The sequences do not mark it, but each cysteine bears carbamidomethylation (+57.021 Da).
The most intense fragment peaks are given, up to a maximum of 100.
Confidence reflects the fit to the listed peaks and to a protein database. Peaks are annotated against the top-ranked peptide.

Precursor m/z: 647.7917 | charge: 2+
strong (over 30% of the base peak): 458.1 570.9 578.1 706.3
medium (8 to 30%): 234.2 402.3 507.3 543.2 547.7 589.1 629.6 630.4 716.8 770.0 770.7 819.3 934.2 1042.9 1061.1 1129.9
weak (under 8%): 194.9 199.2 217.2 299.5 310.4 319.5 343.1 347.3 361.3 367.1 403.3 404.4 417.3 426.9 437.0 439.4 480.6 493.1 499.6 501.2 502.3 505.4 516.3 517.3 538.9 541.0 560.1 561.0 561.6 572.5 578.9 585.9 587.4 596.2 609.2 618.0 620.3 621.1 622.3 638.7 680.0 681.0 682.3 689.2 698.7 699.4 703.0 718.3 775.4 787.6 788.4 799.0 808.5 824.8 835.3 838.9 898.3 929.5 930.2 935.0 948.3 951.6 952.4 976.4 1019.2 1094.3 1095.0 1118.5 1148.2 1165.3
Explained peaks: {"234.2": "y2", "343.1": "b3-H2O", "347.3": "y3", "458.1": "b4-H2O", "507.3": "y4", "547.7": "y9²⁺", "560.1": "y5-H2O", "561.0": "y5-H2O+i", "578.1": "y5", "589.1": "b5", "638.7": "parent-H2O²⁺", "699.4": "b6-H2O", "706.3": "y6", "819.3": "y7", "930.2": "b8-H2O", "934.2": "y8", "935.0": "y8+i", "1094.3": "y9"}
Candidates, best first:
#1 EACDIQACLSK: secure, 99%
Elemental formula: C51H87N15O20S2 | Calculated mass: 1293.5693 Da | Precursor mass error: -0.4 ppm | Organism: Oryza sativa | Stretches of unproven order: E1-A2, S10-K11

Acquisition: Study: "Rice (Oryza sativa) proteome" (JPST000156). The sample derives from Oryza sativa. Experimental condition: material: undifferentiated cultured cells; extract: tryptic digest; fraction: SCX fraction 1. Cleavage enzyme: trypsin. The data come from LTQ Orbitrap. Fragment m/z values are accurate only to about 0.5.